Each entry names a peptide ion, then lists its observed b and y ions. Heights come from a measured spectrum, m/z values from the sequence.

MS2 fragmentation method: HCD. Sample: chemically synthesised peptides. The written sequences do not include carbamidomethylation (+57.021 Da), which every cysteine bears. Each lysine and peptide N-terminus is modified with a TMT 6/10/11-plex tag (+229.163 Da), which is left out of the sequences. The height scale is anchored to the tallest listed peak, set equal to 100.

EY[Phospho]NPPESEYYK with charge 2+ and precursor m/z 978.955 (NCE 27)
359.213 ... 23 "b1", 376.276 ... 43 "y1", 539.339 ... 22 "y2", 602.242 ... 19 "b2", 621.316 ... 8 "y8^2", 702.402 ... 22 "y3", 716.285 ... 100 "b3", 813.338 ... 16 "b4",
831.445 ... 9 "y4", 918.477 ... 26 "y5", 1039.433 ... 22 "b6", 1047.520 ... 2 "y6", 1144.572 ... 14 "y7", 1241.625 ... 58 "y8", 1255.508 ... 9 "b8", 1355.668 ... 8 "y9",
1418.571 ... 5 "b9", 1581.635 ... 6 "b10", 1598.698 ... 5 "y10"

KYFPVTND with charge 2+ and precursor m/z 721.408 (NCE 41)
248.088 ... 17 "y2", 349.135 ... 11 "y3", 497.810 ... 36 "b4^2", 545.257 ... 6 "y5", 547.344 ... 39 "b5^2", 587.428 ... 100 "b1", 597.868 ... 6 "b6^2", 750.491 ... 69 "b2",
897.560 ... 67 "b3", 994.613 ... 6 "b4", 1093.681 ... 6 "b5"

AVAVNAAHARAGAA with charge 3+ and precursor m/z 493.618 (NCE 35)
161.092 ... 3 "y2", 301.207 ... 9 "b1", 327.178 ... 48 "y7^2", 362.696 ... 12 "y8^2", 398.215 ... 6 "y9^2", 400.276 ... 27 "b2", 445.252 ... 15 "y5", 455.236 ... 5 "y10^2",
471.313 ... 100 "b3", 482.282 ... 4 "b8^2", 504.770 ... 1 "y11^2", 516.289 ... 55 "y6", 517.801 ... 2 "b9^2", 570.381 ... 53 "b4", 589.823 ... 1 "y13^2", 595.851 ... 1 "b10^2",
653.348 ... 79 "y7", 659.881 ... 6 "b12^2", 684.424 ... 52 "b5", 695.399 ... 2 "b13^2", 724.385 ... 34 "y8", 755.461 ... 22 "b6", 795.422 ... 16 "y9", 826.498 ... 16 "b7",
909.465 ... 13 "y10", 1008.533 ... 1 "y11", 1079.570 ... 1 "y12"

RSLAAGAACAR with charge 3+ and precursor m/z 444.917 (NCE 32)
175.119 ... 63 "y1", 193.639 ... 13 "b1^2", 237.155 ... 18 "b2^2", 239.116 ... 3 "y4^2", 246.156 ... 12 "y2", 274.634 ... 3 "y5^2", 293.697 ... 11 "b3^2", 303.145 ... 3 "y6^2",
329.216 ... 11 "b4^2", 364.734 ... 14 "b5^2", 393.245 ... 19 "b6^2", 406.187 ... 22 "y3", 428.764 ... 44 "b7^2", 464.282 ... 60 "b8^2", 473.303 ... 7 "b2", 477.224 ... 56 "y4",
544.298 ... 47 "b9^2", 548.261 ... 37 "y5", 579.816 ... 13 "b10^2", 586.387 ... 4 "b3", 605.282 ... 100 "y6", 657.424 ... 5 "b4", 676.320 ... 68 "y7", 747.357 ... 24 "y8",
785.483 ... 8 "b6", 856.520 ... 6 "b7", 860.441 ... 17 "y9", 927.557 ... 12 "b8", 947.473 ... 11 "y10"

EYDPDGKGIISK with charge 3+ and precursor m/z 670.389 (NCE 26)
359.213 ... 4 "b1", 376.276 ... 2 "y1", 463.308 ... 4 "y2", 522.276 ... 2 "b2", 552.381 ... 1 "y6^2", 576.392 ... 5 "y3", 580.892 ... 66 "y7^2", 632.335 ... 4 "b7^2",
637.303 ... 60 "b3", 660.845 ... 2 "b8^2", 686.932 ... 100 "y9^2", 717.387 ... 5 "b9^2", 744.445 ... 3 "y10^2", 746.497 ... 3 "y5", 773.930 ... 3 "b10^2", 825.977 ... 4 "y11^2",
849.383 ... 30 "b5"

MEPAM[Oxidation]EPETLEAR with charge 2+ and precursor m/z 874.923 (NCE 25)
175.119 ... 14 "y1", 246.156 ... 45 "y2", 361.211 ... 26 "b1", 375.199 ... 3 "y3", 488.283 ... 2 "y4", 490.253 ... 100 "b2", 587.306 ... 3 "b3", 589.330 ... 18 "y5",
630.300 ... 3 "y11^2", 658.343 ... 7 "b4", 694.822 ... 3 "y12^2", 805.379 ... 6 "b5", 815.426 ... 44 "y7", 934.421 ... 31 "b6", 944.468 ... 6 "y8", 1091.504 ... 3 "y9",
1160.516 ... 11 "b8", 1259.594 ... 54 "y11", 1261.564 ... 3 "b9", 1374.648 ... 4 "b10", 1388.636 ... 13 "y12", 1503.691 ... 18 "b11"

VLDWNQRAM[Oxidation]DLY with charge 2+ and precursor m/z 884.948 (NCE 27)
295.165 ... 1 "y2", 329.239 ... 21 "b1", 442.323 ... 13 "b2", 557.350 ... 70 "b3", 571.319 ... 6 "b7^2", 606.838 ... 4 "b8^2", 680.356 ... 5 "b9^2", 720.832 ... 2 "y11^2",
737.869 ... 100 "b10^2", 743.429 ... 6 "b4", 794.411 ... 29 "b11^2", 857.472 ... 36 "b5", 912.424 ... 2 "y7", 985.530 ... 5 "b6", 1026.467 ... 4 "y8", 1212.547 ... 34 "y9",
1327.574 ... 7 "y10", 1440.658 ... 14 "y11"